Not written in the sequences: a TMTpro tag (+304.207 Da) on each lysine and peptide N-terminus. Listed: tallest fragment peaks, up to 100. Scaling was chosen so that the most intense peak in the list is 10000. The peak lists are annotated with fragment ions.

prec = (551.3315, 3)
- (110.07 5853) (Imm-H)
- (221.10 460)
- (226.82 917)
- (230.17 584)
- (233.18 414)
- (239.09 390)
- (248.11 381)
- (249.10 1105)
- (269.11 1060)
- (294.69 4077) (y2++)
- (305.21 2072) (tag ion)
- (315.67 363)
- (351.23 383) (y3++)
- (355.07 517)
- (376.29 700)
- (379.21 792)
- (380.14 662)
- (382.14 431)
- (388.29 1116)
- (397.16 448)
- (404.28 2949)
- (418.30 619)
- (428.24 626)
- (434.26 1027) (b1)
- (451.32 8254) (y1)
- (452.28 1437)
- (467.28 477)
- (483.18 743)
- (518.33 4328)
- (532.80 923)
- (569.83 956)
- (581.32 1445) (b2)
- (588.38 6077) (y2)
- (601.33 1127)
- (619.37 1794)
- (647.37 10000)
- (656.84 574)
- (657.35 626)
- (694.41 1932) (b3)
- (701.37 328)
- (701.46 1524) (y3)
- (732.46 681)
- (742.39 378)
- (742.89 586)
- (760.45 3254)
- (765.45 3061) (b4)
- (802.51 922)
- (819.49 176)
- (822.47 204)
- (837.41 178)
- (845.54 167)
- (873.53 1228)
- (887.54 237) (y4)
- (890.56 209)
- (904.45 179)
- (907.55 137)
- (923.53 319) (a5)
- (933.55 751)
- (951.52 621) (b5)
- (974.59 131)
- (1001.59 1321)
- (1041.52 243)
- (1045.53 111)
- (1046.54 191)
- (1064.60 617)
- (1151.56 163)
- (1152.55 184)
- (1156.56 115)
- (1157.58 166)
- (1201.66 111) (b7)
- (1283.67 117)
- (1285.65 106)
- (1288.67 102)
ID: EFLAWLHK - 99%
Mods: only the fixed ones | Chemical formula: C68[13C]14H124N14[15N]4O17 | Monoisotopic mass: 1650.9743 Da | Mass error: -1.0 ppm | Observed mass: 1650.973 Da
Probably mixed in: VNEILQHMMTLHK, 4+, precursor 551.31. Ions: 518.33 b2, 647.37 b3, 760.45 b4, 802.51 y4, 873.53 b5, 933.55 y5, 1001.59 b6, 1064.60 y6

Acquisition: organism=Bdellovibrio bacteriovorus HD100. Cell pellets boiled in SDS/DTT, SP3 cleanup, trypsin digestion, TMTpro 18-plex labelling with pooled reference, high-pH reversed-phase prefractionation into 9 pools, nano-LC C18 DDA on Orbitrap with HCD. Digestion of the proteins employed trypsin. For these measurements the instrument was Orbitrap Fusion Lumos.